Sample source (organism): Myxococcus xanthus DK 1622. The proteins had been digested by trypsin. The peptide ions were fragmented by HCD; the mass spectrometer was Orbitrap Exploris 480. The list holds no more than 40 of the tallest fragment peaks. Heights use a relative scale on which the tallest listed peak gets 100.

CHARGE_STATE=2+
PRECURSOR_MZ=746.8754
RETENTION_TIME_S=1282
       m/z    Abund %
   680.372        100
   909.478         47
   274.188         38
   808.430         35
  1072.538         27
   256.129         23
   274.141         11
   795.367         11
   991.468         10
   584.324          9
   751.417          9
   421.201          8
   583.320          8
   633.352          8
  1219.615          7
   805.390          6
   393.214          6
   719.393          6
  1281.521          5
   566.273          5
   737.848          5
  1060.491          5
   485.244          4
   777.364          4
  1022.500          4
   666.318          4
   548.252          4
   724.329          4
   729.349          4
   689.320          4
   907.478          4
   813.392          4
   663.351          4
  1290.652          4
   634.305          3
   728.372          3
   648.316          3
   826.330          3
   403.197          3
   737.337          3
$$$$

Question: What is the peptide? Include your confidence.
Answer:
  TTAFYTGAPPPDVR (99%)

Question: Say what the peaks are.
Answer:
mz,ion
256.129,b3-H2O
274.141,b3
274.188,y2
393.214,a4
403.197,b4-H2O
421.201,b4
583.320,y5
663.351,y6-NH3
680.372,y6
724.329,b7-H2O
751.417,y7
795.367,b8-H2O
808.430,y8
813.392,b8
909.478,y9
1072.538,y10
1219.615,y11
1290.652,y12

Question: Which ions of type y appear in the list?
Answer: y2, y5, y6, y7, y8, y9, y10, y11 and y12.

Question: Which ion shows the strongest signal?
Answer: Peak at m/z 680.372, assigned y6: the last 6 residues (PPPDVR), charge 1+.

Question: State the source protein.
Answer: Aha1 domain protein (MXAN_5618, Q1D0R6), residues 202 to 215.

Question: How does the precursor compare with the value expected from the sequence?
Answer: Taking 746.8752 as the calculated m/z, the error equals +0.3 ppm.